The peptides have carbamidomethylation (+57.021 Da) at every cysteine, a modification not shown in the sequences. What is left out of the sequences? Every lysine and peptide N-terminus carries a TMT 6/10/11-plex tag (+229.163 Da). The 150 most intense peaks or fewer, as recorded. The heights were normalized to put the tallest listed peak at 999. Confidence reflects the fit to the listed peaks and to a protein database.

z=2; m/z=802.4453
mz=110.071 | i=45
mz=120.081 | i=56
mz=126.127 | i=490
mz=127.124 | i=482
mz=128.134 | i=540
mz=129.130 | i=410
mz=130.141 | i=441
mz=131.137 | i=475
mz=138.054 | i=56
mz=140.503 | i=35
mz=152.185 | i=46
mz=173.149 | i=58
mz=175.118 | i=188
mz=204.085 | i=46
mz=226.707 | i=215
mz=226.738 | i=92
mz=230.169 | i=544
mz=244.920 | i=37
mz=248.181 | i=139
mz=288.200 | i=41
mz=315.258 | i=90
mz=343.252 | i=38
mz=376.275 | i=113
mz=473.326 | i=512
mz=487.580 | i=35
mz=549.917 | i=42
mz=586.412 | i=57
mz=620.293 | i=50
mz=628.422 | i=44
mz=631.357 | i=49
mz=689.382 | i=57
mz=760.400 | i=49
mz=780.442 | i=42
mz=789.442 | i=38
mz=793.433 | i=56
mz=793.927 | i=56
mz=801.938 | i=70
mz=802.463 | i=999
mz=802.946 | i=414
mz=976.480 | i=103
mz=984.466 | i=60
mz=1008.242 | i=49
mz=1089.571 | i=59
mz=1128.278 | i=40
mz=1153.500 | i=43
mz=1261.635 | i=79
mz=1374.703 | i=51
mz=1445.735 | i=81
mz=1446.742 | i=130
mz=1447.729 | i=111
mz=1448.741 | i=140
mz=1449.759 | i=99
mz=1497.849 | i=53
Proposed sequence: LSNSESEIQVLR
How sure: confident, 99%
Formula: C65[13C]4H119N18[15N]O24
Precursor mass error: -1.2 ppm
Share of listed intensity explained: 51%
Neutral mass: 1602.876 Da
Stretches of unproven order: S2-S4, S6-E7, Q9-V10
Assigned peaks:
| m/z | ion |
|---|---|
| 175.118 | y1 |
| 288.200 | y2 |
| 628.422 | y5 |
| 1261.635 | y11 |
| 343.252 | b1 |
| 631.357 | b4 |
| 760.400 | b5 |
| 976.480 | b7 |
| 1089.571 | b8 |
| 315.258 | a1 |
| 793.433 | prec-H2O^2 |
| 230.169 | intact tag |
| 126.127 | reporter |
| 127.124 | reporter |
| 128.134 | reporter |
| 129.130 | reporter |
| 130.141 | reporter |
| 131.137 | reporter |
| 793.927 | prec-H2O^2 iso1 |

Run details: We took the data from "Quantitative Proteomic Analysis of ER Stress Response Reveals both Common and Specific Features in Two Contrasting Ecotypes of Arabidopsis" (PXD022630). Taxon: Arabidopsis thaliana. Conditions of this sample: material: whole seedlings. Enzyme used for proteolysis: trypsin. Acquisition: HCD on Q Exactive.